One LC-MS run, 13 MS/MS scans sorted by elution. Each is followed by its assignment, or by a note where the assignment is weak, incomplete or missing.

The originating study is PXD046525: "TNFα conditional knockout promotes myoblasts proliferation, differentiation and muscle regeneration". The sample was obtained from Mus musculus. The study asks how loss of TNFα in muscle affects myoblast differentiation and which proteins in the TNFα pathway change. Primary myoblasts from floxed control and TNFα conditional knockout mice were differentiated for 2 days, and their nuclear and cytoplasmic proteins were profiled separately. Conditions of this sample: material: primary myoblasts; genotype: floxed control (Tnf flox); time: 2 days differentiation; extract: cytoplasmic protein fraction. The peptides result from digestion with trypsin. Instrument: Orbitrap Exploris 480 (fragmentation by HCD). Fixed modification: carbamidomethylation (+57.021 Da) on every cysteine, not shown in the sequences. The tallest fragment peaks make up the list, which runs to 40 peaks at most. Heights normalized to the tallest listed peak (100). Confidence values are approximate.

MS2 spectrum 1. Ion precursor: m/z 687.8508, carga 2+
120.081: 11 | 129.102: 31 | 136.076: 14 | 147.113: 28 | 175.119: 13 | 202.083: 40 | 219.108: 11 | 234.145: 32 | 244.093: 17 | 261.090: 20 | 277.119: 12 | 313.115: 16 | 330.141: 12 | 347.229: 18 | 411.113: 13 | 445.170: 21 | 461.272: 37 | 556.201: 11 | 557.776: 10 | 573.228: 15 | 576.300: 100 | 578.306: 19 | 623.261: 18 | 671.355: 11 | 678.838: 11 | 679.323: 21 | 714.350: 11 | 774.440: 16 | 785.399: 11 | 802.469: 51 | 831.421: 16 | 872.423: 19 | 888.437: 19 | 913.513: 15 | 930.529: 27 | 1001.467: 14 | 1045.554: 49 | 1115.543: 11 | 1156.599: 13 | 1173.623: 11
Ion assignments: 129.102 y1-H2O, 147.113 y1, 202.083 b2, 234.145 y2, 244.093 int(QD), 313.115 b3-NH3, 330.141 b3, 347.229 y3, 445.170 b4, 461.272 y4, 556.201 b5-NH3, 573.228 b5, 576.300 y5, 578.306 y10-H2O++, 678.838 precursor-H2O++, 802.469 y7, 930.529 y8, 1045.554 y9, 1156.599 y10-NH3, 1173.623 y10
Match: SNQDQILN(deam)NLSK
Chance of being right: 0.85
Close rivals: SNQDQILNN(deam)LSK (0.10)
Error: +6.1 ppm
Bond coverage: 9 of 11
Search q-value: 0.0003
Residues the ladder does not order: S1-N2

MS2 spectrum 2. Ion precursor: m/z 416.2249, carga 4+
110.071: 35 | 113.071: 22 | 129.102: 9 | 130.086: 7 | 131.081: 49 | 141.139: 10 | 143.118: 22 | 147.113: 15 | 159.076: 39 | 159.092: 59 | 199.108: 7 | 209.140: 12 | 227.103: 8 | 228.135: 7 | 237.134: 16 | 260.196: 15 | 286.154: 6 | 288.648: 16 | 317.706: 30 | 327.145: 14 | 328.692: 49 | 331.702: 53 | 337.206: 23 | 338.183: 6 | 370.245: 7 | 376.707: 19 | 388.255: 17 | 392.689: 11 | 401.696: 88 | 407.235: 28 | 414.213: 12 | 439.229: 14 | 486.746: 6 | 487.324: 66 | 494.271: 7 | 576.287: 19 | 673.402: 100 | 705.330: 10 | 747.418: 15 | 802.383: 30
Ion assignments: 110.071 immonium H, 209.140 a2, 237.134 b2, 288.648 y4++, 338.183 y2, 392.689 y6-H2O++, 401.696 y6++, 439.229 y3, 486.746 y8++, 494.271 b5, 576.287 y4, 705.330 y5, 747.418 b8, 802.383 y6
Match: HVLSGT(-h2o)LGIPEHTYR
Chance of being right: 0.80
Close rivals: HVLS(-h2o)GTLGIPEHTYR (0.05)

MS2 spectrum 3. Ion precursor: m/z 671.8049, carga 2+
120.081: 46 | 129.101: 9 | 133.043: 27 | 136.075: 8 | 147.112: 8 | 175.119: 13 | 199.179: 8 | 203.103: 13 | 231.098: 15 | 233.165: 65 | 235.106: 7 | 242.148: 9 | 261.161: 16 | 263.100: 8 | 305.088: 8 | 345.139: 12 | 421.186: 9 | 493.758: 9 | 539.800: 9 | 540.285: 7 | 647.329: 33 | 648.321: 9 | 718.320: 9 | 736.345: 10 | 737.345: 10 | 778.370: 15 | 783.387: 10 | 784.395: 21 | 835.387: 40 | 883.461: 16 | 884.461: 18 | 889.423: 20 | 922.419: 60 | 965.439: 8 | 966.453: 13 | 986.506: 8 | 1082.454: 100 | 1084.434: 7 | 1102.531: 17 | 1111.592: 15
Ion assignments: 120.081 immonium F, 133.043 immonium C(cam), 175.119 y1, 233.165 a2, 261.161 b2, 421.186 b3, 647.329 y5, 778.370 y6, 835.387 y7, 922.419 y8, 1082.454 y9
Match: FICSGMGTQWR
Chance of being right: 0.99
Error: -0.4 ppm
Bond coverage: 6 of 10
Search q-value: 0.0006
Residues the ladder does not order: F1-I2, G7-W10

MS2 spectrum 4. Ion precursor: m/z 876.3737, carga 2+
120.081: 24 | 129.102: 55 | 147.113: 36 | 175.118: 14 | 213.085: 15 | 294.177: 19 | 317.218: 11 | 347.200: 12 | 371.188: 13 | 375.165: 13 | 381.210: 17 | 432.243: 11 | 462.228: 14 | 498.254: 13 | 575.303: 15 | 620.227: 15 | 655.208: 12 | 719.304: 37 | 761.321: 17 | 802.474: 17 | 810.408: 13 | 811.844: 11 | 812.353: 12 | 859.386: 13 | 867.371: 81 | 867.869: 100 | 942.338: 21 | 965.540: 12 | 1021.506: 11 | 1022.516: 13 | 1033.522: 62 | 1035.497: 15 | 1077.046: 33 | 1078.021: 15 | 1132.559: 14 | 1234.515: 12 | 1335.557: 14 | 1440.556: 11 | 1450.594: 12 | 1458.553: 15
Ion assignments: 120.081 immonium F, 129.102 y1-H2O, 147.113 y1, 213.085 b2-H2O, 294.177 y2, 381.210 y3, 655.208 b6, 761.321 y14++, 810.408 y7, 811.844 y15++, 1440.556 b14-H2O, 1450.594 y13, 1458.553 b14
Match: ETADTDTADQVMASFK and a sodium ion in place of a proton (+21.982 Da), position not fixed by the fragments
Chance of being right: 0.90

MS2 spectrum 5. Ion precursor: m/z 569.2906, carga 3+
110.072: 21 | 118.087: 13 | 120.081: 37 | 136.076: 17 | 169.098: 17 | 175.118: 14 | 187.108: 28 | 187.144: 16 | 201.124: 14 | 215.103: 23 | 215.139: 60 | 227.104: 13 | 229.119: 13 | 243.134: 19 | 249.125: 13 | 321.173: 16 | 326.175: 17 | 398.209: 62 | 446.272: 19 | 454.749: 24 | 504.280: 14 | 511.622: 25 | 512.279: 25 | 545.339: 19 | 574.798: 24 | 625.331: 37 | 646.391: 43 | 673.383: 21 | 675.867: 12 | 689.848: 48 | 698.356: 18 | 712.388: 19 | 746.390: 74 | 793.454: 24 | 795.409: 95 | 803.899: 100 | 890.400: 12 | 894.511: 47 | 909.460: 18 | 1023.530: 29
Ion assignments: no assignments
Match: unassigned

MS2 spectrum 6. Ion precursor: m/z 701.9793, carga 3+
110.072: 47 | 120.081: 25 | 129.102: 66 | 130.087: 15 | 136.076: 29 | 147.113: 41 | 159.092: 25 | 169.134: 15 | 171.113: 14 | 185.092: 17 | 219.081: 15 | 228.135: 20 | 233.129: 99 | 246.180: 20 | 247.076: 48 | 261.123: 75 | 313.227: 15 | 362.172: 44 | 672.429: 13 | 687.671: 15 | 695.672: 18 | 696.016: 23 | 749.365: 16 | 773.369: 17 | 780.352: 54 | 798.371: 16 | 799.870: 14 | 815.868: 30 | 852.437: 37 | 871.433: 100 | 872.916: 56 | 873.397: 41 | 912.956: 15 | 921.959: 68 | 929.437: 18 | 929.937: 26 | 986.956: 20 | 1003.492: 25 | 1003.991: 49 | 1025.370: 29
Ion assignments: 110.072 immonium H, 129.102 y1-H2O, 130.087 y1-NH3, 147.113 y1, 159.092 immonium W, 219.081 a2, 247.076 b2, 780.352 y13++, 815.868 y14++, 852.437 y7, 929.437 y16++, 929.937 y16++ isotope, 986.956 y17++, 1025.370 b9
Match: MDINAPDMDVQGPDWHLK with a sodium ion in place of a proton (+21.982 Da); the site is not settled
Chance of being right: 0.40

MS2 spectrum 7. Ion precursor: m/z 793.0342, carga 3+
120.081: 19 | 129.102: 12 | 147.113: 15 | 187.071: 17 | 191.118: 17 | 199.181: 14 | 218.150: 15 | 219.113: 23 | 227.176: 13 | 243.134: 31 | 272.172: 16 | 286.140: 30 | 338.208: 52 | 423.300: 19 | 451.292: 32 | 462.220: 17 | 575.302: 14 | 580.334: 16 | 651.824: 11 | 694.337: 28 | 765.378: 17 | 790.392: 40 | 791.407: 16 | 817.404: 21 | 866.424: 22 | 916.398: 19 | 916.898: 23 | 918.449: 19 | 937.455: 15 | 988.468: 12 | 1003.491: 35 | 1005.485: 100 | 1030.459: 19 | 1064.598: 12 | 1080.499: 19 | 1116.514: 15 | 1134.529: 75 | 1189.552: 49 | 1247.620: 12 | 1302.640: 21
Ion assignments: 120.081 immonium F, 191.118 a2, 219.113 b2, 694.337 y6, 765.378 y7, 866.424 y8, 916.398 y18++, 916.898 y18++ isotope, 937.455 y9, 1030.459 y20++
Match: AFVEVNEEGTEAAAATAGMMTVR with a sodium ion in place of a proton (+21.982 Da) (unlocalised)
Chance of being right: 0.40

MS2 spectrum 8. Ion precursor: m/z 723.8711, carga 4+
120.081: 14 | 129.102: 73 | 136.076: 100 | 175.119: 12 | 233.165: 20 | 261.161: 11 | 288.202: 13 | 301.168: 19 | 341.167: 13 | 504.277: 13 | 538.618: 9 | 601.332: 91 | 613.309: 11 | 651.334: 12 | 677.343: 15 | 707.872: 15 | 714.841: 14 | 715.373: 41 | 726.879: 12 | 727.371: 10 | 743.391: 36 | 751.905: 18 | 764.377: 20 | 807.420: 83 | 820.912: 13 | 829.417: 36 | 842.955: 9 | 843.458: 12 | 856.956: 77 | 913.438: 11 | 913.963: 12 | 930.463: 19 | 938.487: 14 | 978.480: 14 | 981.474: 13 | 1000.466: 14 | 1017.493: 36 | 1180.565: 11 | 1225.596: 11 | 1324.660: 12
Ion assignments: 120.081 immonium F, 136.076 immonium Y, 175.119 y1, 233.165 a2, 261.161 b2, 288.202 y2, 301.168 y5++, 504.277 y4, 538.618 b14+++, 601.332 y5, 651.334 b11++, 707.872 b12++, 715.373 y6, 743.391 b13++, 807.420 b14++, 829.417 y7, 856.956 b15++, 913.438 y8-NH3, 930.463 y8, 938.487 b16++, 1000.466 y9-NH3, 1017.493 y9, 1180.565 y10
Match: FIKPLSN(deam)AYHELAQVYSTNNPSELR
Chance of being right: 0.85
Error: +3.4 ppm
Bond coverage: 14 of 24
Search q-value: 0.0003
Residues the ladder does not order: F1-I2, K3-E11, S22-E23

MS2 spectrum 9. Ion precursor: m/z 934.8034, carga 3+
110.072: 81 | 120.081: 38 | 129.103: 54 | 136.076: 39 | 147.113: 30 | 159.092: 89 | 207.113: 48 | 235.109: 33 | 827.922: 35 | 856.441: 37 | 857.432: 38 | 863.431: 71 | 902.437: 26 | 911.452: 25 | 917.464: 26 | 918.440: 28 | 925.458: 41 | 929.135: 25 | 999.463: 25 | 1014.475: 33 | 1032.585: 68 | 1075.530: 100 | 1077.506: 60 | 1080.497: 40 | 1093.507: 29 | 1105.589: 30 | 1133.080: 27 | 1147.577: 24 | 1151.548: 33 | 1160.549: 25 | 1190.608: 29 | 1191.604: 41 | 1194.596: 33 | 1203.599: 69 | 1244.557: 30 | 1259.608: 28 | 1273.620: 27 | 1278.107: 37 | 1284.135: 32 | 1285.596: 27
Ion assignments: 110.072 immonium H, 136.076 immonium Y, 159.092 immonium W, 207.113 a2, 235.109 b2, 827.922 b15++, 863.431 b16++, 1075.530 y9, 1133.080 y21++, 1190.608 y22++, 1203.599 y11, 1273.620 b11-NH3
Match: AYWDGEKEVLVVAHGAPALMTCINR with an M+2 precursor
Chance of being right: 0.90
Bond coverage: 6 of 24
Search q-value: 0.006
Residues the ladder does not order: A1-Y2, G5-H14, P17-R25

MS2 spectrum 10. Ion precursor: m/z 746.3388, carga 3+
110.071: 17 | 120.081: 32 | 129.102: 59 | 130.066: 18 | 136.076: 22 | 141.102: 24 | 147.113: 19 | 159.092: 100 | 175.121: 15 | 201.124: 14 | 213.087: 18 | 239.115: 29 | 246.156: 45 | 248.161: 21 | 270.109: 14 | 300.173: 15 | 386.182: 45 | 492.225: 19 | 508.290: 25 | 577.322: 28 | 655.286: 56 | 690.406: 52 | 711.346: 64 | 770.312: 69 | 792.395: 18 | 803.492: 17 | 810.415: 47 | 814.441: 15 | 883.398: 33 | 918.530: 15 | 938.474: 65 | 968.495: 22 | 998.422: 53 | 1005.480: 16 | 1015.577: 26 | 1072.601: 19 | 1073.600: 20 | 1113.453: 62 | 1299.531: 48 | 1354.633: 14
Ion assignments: 110.071 immonium H, 120.081 immonium F, 136.076 immonium Y, 159.092 immonium W, 175.121 y1, 239.115 b2, 246.156 y2, 386.182 b3, 492.225 y4, 655.286 y5, 711.346 b6, 770.312 y6, 810.415 b7, 883.398 y7, 938.474 b8, 998.422 y8, 1113.453 y9, 1299.531 y10
Match: THFPLDVQWN(deam)DLDYMDAR
Chance of being right: 0.99
Error: +2.3 ppm
Bond coverage: 13 of 17
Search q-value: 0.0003
Residues the ladder does not order: T1-H2, P4-D6, M15-D16

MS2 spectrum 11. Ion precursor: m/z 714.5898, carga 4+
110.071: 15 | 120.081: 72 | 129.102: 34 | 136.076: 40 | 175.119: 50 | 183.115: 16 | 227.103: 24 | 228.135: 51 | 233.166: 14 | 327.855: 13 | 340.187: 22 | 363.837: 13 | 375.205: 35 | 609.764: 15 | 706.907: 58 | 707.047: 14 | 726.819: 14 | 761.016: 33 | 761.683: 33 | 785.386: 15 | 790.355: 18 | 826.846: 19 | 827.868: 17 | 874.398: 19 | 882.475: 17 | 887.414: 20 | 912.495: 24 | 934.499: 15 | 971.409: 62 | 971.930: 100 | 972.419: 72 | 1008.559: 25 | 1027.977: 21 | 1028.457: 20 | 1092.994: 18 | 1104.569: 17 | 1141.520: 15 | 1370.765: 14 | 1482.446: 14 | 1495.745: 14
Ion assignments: no assignments
Match: no confident match

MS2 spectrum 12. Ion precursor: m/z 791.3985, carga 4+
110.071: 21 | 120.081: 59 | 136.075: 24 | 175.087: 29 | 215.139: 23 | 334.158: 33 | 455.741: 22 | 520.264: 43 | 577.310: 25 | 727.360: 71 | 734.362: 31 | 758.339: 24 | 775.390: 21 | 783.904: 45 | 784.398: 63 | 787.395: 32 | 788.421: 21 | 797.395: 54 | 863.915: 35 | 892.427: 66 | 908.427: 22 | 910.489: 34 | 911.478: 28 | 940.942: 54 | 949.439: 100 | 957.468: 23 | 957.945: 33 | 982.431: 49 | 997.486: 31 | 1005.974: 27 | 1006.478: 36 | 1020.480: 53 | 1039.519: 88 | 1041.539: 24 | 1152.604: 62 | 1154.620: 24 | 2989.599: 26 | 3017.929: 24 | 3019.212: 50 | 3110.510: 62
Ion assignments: 110.071 immonium H, 120.081 immonium F, 455.741 b8++, 520.264 b9++, 727.360 y13++, 758.339 y6, 775.390 y14-NH3++, 783.904 y14++, 797.395 b7, 863.915 y15++, 892.427 y16++, 910.489 b8, 940.942 y17-NH3++, 949.439 y17++, 982.431 y8, 997.486 y18-NH3++, 1005.974 y18++, 1006.478 y18++ isotope, 1039.519 b9, 1152.604 b10
Match: N(deam)GVHFLQLELINGCLSASLLHSHDTETR
Chance of being right: 0.85
Error: +2.7 ppm
Bond coverage: 11 of 27
Residues the ladder does not order: N1-Q7, S16-L20, H21-S22, H23-R28

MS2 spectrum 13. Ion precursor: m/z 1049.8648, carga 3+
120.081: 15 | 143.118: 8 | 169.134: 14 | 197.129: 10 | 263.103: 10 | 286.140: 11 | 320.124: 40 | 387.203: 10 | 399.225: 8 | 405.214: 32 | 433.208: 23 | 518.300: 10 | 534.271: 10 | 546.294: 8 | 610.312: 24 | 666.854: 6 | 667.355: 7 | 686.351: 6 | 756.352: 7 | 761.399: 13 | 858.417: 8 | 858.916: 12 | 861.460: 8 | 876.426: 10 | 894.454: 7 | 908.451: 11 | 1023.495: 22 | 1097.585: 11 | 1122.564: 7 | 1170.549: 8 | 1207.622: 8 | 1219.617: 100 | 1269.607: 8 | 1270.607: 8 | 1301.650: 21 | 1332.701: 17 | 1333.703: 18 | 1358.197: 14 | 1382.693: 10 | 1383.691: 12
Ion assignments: 120.081 immonium F, 169.134 int(PV-CO), 197.129 int(PV), 263.103 b2, 286.140 int(DGI), 320.124 b3, 399.225 int(DGIL), 405.214 a4, 433.208 b4, 518.300 a5, 534.271 y4, 546.294 b5, 610.312 y10++, 666.854 y11++, 667.355 y11++ isotope, 686.351 int(PVFDNL), 761.399 y6, 858.417 y7-H2O, 858.916 b16++, 876.426 y7, 908.451 b17++, 1023.495 y8, 1097.585 y19++, 1122.564 y9, 1170.549 b11-H2O, 1207.622 y21++, 1219.617 y10, 1301.650 b12, 1332.701 y11, 1333.703 y11 isotope, 1358.197 y24++
Match: FDGILGMGYPHISVNN(deam)VLPVFDNLMQQK
Chance of being right: 0.40
Close rivals: FDGILGMGYPHISVN(deam)NVLPVFDNLMQQK (0.40)